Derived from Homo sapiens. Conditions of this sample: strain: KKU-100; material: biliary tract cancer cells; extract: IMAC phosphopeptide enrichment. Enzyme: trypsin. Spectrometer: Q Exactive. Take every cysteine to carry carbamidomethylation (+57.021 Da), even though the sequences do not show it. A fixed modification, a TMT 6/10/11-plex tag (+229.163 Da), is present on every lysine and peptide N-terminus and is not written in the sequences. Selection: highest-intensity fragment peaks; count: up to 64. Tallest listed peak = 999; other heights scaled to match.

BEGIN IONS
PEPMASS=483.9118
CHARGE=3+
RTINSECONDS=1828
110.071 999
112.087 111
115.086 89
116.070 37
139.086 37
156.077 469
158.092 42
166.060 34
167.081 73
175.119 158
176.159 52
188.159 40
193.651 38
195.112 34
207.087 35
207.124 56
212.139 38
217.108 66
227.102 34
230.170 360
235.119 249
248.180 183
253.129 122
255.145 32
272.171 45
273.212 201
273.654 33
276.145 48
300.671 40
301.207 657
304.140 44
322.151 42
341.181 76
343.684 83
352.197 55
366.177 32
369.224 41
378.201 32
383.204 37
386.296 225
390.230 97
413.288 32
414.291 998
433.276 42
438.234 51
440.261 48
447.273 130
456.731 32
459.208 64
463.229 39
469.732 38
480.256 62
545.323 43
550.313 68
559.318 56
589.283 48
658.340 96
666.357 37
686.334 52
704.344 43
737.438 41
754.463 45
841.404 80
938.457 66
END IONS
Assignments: 110.07 imm H, 112.09 imm R-NH3, 156.08 y1, 195.11 internal PP, 227.10 internal PE, 230.17 whole tag, 235.12 y2-H2O, 253.13 y2, 273.21 a1, 301.21 b1, 322.15 y3-H3PO4, 383.20 internal PER, 386.30 a2, 414.29 b2, 447.27 b6++, 459.21 y4-H3PO4, 469.73 y8-H3PO4++, 480.26 internal PPER, 550.31 b8-H3PO4++, 737.44 b5, 841.40 y7-H3PO4, 938.46 y8-H3PO4
Best candidate: AIPPERHS(+79.97)PH, very strong
PTMs: phosphorylation on S8
Chemical formula: C58[13C]4H98N18[15N]O19P
Error: +0.5 ppm
Explained intensity: 69%
Bond coverage: 6 of 9
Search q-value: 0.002
Taxon: Homo sapiens
Order not fixed by the main ion series: P3-E5, H7-S8